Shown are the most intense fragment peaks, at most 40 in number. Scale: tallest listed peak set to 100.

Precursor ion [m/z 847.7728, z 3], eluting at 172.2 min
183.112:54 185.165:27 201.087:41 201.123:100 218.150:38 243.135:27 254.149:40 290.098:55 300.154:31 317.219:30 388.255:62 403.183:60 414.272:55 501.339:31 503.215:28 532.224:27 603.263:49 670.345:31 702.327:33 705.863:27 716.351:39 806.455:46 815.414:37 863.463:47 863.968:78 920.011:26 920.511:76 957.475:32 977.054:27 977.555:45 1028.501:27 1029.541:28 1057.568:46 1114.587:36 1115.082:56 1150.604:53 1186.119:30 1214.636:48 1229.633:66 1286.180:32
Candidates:
1) NQPFEEVLAWLGQTDLQASPLGK [90%]
Chemical formula: C115H177N29O36
Calculated mass: 2540.2911 Da
Error: +2.1 ppm
Explained intensity: 13%
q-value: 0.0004
Organism: Cupriavidus metallidurans
Stretches of unproven order: N1-L8, W10-L11, G12-Q13, T14-S19, L21-K23
Fragment annotation: 317.22 -> y3, 414.27 -> y4, 1029.54 -> y10, 1214.64 -> y12, 957.48 -> b8, 1028.50 -> b9
Probable second peptide in the scan: ISSDIEAVLSAADC(cam)LIDFTRPEGTLAHLAVAK, 4+, precursor 846.69. Ions: 201.12 -> b2, 218.15 -> y2, 388.26 -> y4, 403.18 -> b4, 501.34 -> y5, 716.35 -> b7, 815.41 -> b8

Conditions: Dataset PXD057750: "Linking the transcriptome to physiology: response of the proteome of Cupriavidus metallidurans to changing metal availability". The sample derives from Cupriavidus metallidurans CH34. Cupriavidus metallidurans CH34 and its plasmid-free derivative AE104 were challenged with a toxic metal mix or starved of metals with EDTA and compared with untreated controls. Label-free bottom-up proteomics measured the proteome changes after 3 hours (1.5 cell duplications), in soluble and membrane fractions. The sample: medium: Tris-buffered mineral salt medium with sodium gluconate. Cleaved with trypsin. Mass spectrometer: Orbitrap Exploris 480. Fragmentation method: HCD.